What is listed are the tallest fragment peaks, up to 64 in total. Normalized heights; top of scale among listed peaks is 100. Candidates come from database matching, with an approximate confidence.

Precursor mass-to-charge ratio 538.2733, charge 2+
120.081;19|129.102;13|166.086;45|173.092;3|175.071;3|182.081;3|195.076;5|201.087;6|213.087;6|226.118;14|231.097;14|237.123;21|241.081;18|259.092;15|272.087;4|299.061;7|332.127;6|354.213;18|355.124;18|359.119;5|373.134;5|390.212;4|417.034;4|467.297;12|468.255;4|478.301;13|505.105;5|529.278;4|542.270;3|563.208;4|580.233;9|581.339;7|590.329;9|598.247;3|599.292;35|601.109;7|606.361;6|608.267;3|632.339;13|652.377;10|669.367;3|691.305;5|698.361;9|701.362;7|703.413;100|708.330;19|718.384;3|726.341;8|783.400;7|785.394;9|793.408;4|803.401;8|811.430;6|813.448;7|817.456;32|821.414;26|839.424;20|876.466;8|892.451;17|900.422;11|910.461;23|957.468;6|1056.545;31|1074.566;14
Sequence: EENPQKLAF (0.99)
Mods: none
Precursor error: -2.3 ppm
Intensity explained: 61%
Backbone bonds with an ion: 7 of 8
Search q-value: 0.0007
Organism: Homo sapiens
Neutral mass: 1074.532 Da
Identified fragments:
703.413 → y6
166.086 → y1
817.456 → y7
821.414 → b7-H2O
910.461 → b8
237.123 → y2
839.424 → b7
708.330 → b6-H2O
120.081 → F immonium
241.081 → b2-H2O
354.213 → internal PQK
355.124 → b3-H2O
892.451 → b8-H2O
259.092 → b2
231.097 → a2
226.118 → internal PQ
478.301 → y4
467.297 → internal PQKL
580.233 → b5-H2O
726.341 → b6
811.430 → a7
606.361 → y5
373.134 → b3
468.255 → internal NPQK
598.247 → b5
Likely also present: SSDSVGGFRY/2 at m/z 537.75, with b2 175.071, y1 182.081, y4 542.270, y5 599.292, y6 698.361, y7 785.394, y8 900.422

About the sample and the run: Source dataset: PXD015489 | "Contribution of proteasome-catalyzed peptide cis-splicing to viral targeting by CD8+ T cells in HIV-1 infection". The sample is from Homo sapiens. Conditions of this sample: strain: C8166; material: T cell line cells; treatment: HIV-1 IIIB infection; extract: HLA class I-bound peptides (W6/32 immunoprecipitation). Was there a digestion step? No, the peptides were measured without protease treatment. Measurements were performed with Orbitrap Fusion Lumos as the instrument.